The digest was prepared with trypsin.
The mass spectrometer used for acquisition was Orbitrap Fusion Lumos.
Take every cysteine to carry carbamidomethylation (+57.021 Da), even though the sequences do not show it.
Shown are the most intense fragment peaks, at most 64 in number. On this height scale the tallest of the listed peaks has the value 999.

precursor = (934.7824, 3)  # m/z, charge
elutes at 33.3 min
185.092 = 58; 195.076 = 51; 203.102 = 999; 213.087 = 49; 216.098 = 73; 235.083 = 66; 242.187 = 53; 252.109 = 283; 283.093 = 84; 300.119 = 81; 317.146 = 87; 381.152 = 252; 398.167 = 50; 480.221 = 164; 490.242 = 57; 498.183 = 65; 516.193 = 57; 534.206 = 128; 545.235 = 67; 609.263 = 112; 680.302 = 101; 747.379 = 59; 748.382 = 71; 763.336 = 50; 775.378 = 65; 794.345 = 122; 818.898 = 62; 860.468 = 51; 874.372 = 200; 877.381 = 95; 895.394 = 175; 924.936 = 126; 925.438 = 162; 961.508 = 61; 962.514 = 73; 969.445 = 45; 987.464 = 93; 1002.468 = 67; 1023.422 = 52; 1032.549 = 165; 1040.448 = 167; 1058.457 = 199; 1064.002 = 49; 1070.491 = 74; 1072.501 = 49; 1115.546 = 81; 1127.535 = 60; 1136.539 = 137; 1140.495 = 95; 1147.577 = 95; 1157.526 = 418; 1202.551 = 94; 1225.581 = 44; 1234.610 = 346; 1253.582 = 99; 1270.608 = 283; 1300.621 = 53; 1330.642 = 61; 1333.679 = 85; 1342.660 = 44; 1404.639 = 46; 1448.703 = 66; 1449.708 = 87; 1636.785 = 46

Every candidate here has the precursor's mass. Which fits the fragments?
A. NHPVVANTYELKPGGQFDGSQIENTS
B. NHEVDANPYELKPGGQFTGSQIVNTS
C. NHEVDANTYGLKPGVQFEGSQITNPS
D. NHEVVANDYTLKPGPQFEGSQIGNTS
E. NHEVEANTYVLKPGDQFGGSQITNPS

Answer: E, NHEVEANTYVLKPGDQFGGSQITNPS.

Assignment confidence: firm
Marked peaks: 185.092 y2-H2O, 203.102 y2, 216.098 NT internal, 235.083 b2-NH3, 242.187 LK internal, 252.109 b2, 300.119 y3-NH3, 317.146 y3, 381.152 b3, 398.167 PGDQ internal, 480.221 b4, 545.235 PGDQF internal, 609.263 b5, 680.302 b6, 748.382 b13²⁺, 794.345 b7, 877.381 b8-H2O, 895.394 b8, 1040.448 b9-H2O, 1058.457 b9, 1064.002 b20-NH3²⁺, 1072.501 b20²⁺, 1127.535 b21-H2O²⁺, 1136.539 b21²⁺, 1140.495 b10-NH3, 1157.526 b10, 1253.582 b11-NH3, 1270.608 b11, 1300.621 b24²⁺, 1404.639 y14